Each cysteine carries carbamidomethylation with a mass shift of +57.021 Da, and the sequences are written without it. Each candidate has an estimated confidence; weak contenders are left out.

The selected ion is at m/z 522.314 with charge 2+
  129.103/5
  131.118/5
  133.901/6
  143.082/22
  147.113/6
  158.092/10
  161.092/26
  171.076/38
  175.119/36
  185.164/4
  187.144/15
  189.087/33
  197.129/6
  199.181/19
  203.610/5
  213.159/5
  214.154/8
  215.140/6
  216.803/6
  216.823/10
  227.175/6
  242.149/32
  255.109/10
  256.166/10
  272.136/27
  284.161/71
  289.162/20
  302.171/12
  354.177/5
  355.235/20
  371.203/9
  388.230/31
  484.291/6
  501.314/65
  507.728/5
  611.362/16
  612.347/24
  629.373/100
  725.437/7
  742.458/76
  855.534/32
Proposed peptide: STLLQLVNR
Probability correct: 0.99
Other contenders: none in contention
PTMs: none; Theoretical neutral mass: 1042.6135 Da; Backbone bonds with an ion: 7 of 8; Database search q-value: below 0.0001; Protein match: Glutathione/L-cysteine transport system ATP-binding/permease protein CydC (cydC, B4EV86); Species: Proteus mirabilis; Measured neutral mass: 1042.613 Da; Order taken from the database: S1-T2
Interpreted peaks:
  129.103/5 ?
  131.118/5 ?
  133.901/6 ?
  143.082/22 ?
  147.113/6 ?
  158.092/10 y1-NH3+
  161.092/26 a2+
  171.076/38 b2-H2O+
  175.119/36 y1+
  185.164/4 int(LV-CO)
  187.144/15 int(TL-CO)
  189.087/33 b2+
  197.129/6 int(TL-H2O)
  199.181/19 int(LL-CO)
  203.610/5 ?
  213.159/5 int(LV)
  214.154/8 int(LQ-CO)
  215.140/6 int(TL)
  216.803/6 ?
  216.823/10 ?
  227.175/6 int(LL)
  242.149/32 int(LQ)
  255.109/10 ?
  256.166/10 ?
  272.136/27 y2-NH3+
  284.161/71 b3-H2O+
  289.162/20 y2+
  302.171/12 b3+
  354.177/5 ?
  355.235/20 int(LLQ)
  371.203/9 y3-NH3+
  388.230/31 y3+
  484.291/6 y4-NH3+
  501.314/65 y4+
  507.728/5 ?
  611.362/16 ?
  612.347/24 y5-NH3+
  629.373/100 y5+
  725.437/7 y6-NH3+
  742.458/76 y6+
  855.534/32 y7+

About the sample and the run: Species listed for the study: Candida albicans and Proteus mirabilis HI4320. Sample details: strain: HI4320; medium: KBM cell culture medium; treatment: none (unconditioned medium); time: 5 h. Cleavage enzyme: trypsin. Instrument used: Q Exactive HF.